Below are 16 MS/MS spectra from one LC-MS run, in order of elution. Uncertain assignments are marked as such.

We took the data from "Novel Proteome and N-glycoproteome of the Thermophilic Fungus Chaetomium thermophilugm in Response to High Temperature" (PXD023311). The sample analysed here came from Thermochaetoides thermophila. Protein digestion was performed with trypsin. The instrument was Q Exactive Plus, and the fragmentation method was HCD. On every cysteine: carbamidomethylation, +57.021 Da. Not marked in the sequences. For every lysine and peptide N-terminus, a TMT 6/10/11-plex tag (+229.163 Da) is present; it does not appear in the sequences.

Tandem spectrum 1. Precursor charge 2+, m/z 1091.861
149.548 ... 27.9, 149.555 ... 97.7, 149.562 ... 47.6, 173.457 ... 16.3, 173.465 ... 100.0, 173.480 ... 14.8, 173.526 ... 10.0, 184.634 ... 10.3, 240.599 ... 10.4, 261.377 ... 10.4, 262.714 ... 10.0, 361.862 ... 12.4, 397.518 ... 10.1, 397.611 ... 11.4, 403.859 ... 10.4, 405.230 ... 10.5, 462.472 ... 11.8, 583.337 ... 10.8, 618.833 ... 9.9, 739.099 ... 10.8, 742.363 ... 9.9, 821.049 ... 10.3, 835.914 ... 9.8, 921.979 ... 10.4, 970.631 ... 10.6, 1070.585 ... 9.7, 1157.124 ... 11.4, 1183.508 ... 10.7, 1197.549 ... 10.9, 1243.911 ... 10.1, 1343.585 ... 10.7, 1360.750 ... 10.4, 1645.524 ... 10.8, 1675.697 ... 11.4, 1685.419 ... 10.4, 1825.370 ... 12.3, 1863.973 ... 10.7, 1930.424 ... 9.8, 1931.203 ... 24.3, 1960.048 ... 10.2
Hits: unknown

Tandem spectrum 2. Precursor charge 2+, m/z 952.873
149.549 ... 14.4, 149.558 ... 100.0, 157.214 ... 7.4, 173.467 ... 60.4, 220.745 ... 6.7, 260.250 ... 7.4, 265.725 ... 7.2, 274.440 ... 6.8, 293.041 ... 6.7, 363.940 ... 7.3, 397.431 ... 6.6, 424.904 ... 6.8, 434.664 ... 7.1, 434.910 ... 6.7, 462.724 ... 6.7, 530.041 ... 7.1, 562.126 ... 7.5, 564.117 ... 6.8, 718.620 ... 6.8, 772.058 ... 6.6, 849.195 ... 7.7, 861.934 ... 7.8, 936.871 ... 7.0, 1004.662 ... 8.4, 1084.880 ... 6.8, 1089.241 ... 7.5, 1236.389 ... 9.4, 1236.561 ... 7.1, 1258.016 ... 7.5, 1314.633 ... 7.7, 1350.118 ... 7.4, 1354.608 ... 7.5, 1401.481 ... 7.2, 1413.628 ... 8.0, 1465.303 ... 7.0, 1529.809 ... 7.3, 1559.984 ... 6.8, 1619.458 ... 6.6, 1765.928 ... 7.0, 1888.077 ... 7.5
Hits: unassigned

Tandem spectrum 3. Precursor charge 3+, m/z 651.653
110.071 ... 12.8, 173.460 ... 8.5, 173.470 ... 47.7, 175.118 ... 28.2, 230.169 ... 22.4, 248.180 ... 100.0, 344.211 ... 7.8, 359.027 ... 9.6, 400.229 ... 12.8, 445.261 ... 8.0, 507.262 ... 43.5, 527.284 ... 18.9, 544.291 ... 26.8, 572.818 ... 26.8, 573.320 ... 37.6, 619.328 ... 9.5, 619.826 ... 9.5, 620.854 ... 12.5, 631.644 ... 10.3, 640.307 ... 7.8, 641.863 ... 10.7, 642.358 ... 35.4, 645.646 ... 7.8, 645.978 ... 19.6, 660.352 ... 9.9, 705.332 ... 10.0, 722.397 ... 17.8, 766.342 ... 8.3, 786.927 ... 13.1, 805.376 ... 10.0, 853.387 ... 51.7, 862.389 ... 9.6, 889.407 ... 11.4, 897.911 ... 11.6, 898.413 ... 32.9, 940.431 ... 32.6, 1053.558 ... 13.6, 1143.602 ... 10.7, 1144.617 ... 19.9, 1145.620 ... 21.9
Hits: none found

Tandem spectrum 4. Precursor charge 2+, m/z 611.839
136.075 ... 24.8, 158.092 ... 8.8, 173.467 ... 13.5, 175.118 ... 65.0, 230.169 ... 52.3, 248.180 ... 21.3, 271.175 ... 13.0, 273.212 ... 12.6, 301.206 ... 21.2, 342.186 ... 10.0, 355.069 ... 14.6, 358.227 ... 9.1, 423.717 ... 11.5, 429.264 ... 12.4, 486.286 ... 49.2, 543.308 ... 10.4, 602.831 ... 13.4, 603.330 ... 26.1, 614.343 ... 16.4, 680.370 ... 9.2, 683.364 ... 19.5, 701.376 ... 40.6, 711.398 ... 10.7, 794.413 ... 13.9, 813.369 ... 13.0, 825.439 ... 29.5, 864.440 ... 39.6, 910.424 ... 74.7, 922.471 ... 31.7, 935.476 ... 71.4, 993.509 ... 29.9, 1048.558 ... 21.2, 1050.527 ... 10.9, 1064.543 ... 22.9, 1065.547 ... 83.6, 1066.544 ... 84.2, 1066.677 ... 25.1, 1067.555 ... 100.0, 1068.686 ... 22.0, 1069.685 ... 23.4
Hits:
  AERDAYLR [0.50]
  another sequence or form [0.50]
Matched peaks: 136.08 is immonium Y; 158.09 is y1-17; 175.12 is y1; 230.17 is whole tag; 271.18 is y2-17; 273.21 is a1; 301.21 is b1; 342.19 is b4-18^2+; 602.83 is p-18^2+; 603.33 is p-17^2+; 683.36 is b4-18; 701.38 is b4; 922.47 is y7; 935.48 is b6; 1048.56 is b7

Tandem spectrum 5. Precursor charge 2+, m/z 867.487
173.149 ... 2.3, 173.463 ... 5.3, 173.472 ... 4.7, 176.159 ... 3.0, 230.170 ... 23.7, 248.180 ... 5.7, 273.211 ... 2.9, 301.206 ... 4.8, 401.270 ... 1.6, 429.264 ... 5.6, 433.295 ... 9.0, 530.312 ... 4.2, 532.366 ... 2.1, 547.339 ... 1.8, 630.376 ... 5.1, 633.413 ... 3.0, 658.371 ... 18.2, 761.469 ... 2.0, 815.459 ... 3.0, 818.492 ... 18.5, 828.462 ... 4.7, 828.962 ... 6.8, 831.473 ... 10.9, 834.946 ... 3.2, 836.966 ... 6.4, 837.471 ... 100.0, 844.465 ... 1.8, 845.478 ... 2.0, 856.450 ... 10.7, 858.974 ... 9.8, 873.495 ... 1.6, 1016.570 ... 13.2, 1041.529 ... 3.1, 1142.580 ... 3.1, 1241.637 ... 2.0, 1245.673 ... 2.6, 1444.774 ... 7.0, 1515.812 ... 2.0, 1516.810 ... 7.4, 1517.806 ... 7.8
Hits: none found

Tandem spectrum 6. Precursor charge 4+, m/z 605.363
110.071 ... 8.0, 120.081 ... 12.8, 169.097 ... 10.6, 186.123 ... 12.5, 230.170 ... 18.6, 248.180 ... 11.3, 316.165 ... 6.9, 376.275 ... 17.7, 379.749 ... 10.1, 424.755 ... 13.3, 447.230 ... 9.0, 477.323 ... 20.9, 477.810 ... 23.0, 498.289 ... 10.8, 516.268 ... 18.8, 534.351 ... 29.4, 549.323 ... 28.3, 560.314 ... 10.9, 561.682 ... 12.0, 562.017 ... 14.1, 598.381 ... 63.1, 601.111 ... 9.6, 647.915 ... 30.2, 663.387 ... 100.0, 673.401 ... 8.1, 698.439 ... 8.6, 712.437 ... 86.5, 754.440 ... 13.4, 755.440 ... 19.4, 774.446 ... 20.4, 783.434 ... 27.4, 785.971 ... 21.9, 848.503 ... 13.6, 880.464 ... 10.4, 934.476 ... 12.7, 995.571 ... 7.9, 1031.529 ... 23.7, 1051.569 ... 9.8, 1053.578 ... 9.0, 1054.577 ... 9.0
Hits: unidentified

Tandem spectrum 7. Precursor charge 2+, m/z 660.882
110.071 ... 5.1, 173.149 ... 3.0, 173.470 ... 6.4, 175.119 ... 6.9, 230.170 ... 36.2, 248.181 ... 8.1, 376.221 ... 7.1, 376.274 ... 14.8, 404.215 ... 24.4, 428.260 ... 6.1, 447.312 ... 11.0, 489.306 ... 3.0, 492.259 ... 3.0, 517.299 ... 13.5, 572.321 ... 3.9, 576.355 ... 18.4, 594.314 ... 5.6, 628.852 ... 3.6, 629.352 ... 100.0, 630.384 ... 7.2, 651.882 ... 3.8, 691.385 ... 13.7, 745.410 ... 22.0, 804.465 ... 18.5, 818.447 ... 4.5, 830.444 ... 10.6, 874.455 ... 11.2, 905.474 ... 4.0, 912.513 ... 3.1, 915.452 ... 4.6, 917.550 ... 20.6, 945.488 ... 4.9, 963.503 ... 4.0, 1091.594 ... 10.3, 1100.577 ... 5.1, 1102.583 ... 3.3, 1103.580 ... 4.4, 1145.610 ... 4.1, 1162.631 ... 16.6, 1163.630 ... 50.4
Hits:
  WTLDAEK [0.55]
  WTLDEAK [0.05]
  another sequence or form [0.40]
Matched peaks (best match): 230.17 is whole tag; 376.27 is y1; 489.31 is a2; 517.30 is b2; 576.36 is y3; 630.38 is b3; 651.88 is p-18^2+; 691.39 is y4; 745.41 is b4; 804.47 is y5; 945.49 is b6

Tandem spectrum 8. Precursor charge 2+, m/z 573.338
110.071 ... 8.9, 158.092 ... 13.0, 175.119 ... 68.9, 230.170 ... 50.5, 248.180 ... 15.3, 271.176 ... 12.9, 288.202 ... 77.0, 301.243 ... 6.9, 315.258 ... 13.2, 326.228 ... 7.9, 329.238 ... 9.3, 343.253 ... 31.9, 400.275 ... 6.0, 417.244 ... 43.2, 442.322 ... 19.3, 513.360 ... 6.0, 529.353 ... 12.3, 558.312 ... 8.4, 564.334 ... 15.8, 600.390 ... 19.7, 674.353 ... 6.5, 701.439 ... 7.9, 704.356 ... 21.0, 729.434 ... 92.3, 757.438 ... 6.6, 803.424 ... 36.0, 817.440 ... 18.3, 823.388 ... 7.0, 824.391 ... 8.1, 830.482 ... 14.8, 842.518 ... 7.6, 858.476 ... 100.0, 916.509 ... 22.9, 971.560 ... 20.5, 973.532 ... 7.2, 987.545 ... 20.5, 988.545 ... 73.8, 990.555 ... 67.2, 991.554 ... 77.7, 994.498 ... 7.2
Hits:
  LVSAEELR [0.95]
Matched peaks: 158.09 is y1-17; 175.12 is y1; 230.17 is whole tag; 271.18 is y2-17; 288.20 is y2; 315.26 is a1; 343.25 is b1; 417.24 is y3; 442.32 is b2; 529.35 is b3; 564.33 is p-18^2+; 600.39 is b4; 701.44 is a5; 704.36 is y6; 729.43 is b5; 803.42 is y7; 830.48 is a6; 858.48 is b6; 971.56 is b7

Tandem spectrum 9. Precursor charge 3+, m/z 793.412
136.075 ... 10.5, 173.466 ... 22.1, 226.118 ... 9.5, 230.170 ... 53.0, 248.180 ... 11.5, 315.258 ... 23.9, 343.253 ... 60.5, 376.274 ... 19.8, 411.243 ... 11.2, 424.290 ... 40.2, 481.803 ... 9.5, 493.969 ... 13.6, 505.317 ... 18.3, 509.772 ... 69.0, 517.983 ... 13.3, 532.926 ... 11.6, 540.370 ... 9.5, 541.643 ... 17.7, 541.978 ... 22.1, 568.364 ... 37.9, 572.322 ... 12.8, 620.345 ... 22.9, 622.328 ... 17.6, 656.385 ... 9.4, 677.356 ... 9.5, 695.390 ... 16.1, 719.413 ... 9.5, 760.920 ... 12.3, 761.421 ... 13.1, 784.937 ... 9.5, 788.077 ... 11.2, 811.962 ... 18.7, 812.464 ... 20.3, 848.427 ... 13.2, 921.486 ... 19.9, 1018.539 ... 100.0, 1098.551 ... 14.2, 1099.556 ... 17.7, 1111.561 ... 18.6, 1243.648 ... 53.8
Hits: no confident match

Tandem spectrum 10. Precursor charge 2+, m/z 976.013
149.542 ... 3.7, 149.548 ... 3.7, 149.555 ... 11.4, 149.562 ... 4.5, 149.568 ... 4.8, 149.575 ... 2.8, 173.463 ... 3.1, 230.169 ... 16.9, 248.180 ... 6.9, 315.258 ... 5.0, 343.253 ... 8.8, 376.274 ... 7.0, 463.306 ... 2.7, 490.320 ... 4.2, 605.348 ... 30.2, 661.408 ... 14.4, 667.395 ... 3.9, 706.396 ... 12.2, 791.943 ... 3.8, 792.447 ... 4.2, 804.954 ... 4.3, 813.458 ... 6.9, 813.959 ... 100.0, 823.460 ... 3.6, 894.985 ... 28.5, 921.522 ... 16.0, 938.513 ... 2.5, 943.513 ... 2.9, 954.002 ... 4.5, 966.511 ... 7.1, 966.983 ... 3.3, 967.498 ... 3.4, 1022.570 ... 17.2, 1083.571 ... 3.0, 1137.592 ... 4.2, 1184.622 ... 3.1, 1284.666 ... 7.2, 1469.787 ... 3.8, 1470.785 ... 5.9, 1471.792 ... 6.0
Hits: no peptide assigned

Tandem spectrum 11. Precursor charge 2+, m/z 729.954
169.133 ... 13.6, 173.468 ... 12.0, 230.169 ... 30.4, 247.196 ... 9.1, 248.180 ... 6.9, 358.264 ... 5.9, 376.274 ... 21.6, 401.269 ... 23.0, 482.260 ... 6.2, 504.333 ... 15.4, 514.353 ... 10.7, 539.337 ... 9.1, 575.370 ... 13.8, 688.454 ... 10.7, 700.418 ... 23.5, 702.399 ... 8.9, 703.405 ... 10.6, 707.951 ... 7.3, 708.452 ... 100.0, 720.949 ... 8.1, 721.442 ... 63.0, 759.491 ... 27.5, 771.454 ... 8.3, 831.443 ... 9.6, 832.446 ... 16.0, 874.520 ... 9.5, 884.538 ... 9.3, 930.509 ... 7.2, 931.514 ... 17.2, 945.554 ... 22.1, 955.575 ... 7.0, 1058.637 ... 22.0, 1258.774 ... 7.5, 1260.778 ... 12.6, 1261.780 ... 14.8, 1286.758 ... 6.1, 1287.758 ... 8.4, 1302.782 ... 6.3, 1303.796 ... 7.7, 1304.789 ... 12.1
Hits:
  SLRNALQAK [0.50]
  SLRNALAQK [0.10]
  another sequence or form [0.40]
Matched peaks (best match): 230.17 is whole tag; 358.26 is y1-18; 376.27 is y1; 575.37 is y3; 688.45 is y4; 720.95 is p-18^2+; 721.44 is p-17^2+; 759.49 is y5

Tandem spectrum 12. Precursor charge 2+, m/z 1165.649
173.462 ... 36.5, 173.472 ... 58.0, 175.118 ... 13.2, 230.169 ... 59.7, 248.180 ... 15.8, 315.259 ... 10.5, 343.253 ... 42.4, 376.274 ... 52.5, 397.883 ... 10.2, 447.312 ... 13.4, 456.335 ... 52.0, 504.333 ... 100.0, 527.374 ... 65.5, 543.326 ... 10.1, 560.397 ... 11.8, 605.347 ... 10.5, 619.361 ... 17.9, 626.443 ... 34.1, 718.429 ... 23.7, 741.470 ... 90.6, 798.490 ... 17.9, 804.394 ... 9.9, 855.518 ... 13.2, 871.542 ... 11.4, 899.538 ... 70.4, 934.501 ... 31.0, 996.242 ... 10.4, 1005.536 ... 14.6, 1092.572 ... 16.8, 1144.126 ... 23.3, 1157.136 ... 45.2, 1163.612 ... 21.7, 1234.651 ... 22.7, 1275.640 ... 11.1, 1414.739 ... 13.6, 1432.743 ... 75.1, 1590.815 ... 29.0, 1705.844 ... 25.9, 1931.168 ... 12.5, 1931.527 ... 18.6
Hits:
  LLAVDGTPTAASASEVNGAK [0.99]
Matched peaks: 230.17 is whole tag; 315.26 is a1; 343.25 is b1; 376.27 is y1; 447.31 is y2; 456.34 is b2; 504.33 is y3; 527.37 is b3; 626.44 is b4; 741.47 is b5; 798.49 is b6; 871.54 is a7; 899.54 is b7; 1157.14 is p-17^2+; 1414.74 is y13-17

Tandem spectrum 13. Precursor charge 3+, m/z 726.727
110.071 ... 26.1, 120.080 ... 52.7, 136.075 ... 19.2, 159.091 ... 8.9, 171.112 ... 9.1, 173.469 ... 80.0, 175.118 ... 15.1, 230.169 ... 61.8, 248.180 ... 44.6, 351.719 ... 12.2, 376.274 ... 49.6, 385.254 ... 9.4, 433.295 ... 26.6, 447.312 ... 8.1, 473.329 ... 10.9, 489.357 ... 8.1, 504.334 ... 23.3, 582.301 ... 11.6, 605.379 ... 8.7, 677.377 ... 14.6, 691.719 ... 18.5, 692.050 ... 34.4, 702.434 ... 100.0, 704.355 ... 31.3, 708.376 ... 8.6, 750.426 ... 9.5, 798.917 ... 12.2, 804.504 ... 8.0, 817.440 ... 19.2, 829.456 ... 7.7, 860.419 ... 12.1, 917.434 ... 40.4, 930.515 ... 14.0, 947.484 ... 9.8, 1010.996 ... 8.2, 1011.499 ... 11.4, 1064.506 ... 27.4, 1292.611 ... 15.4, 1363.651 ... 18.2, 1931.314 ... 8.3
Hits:
  ELEGSDGFLDAIPTAGK [0.99]
Matched peaks: 120.08 is immonium F; 230.17 is whole tag; 351.72 is y5^2+; 376.27 is y1; 433.30 is y2; 504.33 is y3; 605.38 is y4; 702.43 is y5; 860.42 is b6; 917.43 is b7; 1064.51 is b8; 1292.61 is b10; 1363.65 is b11

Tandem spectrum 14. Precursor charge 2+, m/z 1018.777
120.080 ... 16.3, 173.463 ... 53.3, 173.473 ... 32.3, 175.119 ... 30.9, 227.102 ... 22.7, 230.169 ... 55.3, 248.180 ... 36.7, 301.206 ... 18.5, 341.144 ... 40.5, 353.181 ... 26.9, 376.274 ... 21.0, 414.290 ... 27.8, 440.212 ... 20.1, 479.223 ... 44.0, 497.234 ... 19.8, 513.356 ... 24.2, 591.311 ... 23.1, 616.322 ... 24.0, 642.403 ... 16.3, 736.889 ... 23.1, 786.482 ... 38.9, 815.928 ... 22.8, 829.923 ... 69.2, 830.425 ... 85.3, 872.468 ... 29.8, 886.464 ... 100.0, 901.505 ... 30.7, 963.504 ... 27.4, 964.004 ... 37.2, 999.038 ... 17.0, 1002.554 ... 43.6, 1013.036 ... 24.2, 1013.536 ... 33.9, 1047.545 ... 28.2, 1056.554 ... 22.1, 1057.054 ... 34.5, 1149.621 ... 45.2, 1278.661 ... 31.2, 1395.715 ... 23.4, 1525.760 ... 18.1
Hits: none found

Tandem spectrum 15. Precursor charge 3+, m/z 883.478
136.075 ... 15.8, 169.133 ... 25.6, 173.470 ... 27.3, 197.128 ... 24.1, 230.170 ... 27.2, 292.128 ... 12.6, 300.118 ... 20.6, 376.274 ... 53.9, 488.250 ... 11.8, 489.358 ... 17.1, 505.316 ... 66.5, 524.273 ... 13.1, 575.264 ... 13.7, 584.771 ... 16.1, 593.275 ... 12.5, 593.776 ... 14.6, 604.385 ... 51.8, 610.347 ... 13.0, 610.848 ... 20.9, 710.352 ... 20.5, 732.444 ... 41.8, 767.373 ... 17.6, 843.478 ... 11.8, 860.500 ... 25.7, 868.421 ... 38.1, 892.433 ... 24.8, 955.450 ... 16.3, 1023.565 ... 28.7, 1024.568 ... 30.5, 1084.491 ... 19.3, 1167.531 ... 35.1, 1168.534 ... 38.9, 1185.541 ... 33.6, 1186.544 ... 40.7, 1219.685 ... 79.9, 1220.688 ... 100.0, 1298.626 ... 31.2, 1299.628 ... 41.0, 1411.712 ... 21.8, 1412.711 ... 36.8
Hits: not identified

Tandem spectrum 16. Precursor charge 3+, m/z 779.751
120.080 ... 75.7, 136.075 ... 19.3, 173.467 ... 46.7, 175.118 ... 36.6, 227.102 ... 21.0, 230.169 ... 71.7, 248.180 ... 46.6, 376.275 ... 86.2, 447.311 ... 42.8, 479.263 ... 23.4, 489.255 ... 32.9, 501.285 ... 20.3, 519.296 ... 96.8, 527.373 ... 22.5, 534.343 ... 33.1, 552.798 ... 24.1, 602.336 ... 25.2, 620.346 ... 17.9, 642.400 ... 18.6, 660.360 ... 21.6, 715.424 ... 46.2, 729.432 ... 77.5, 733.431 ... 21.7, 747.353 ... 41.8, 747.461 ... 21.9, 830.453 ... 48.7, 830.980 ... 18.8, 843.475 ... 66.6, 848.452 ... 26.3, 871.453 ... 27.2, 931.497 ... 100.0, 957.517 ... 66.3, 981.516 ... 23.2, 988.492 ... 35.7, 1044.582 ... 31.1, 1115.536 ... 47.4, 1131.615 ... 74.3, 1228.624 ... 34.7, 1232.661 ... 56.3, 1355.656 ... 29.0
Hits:
  EECVLQFLQLDIEDK [0.90]
Matched peaks: 120.08 is immonium F; 230.17 is whole tag; 376.28 is y1; 602.34 is y3-18; 620.35 is y3; 715.42 is y4-18; 733.43 is y4; 747.35 is b4; 830.45 is y5-18; 848.45 is y5; 981.52 is y14-17^2+; 988.49 is b6
Apparently also in the isolation window: TSTPLNNFTSITDLIQWR, charge 3, m/z 779.42; its peaks: 175.12 is y1; 489.26 is y3; 519.30 is b3; 729.43 is b5; 843.48 is b6; 931.50 is y7; 957.52 is b7; 1044.58 is y8; 1131.62 is y9; 1232.66 is y10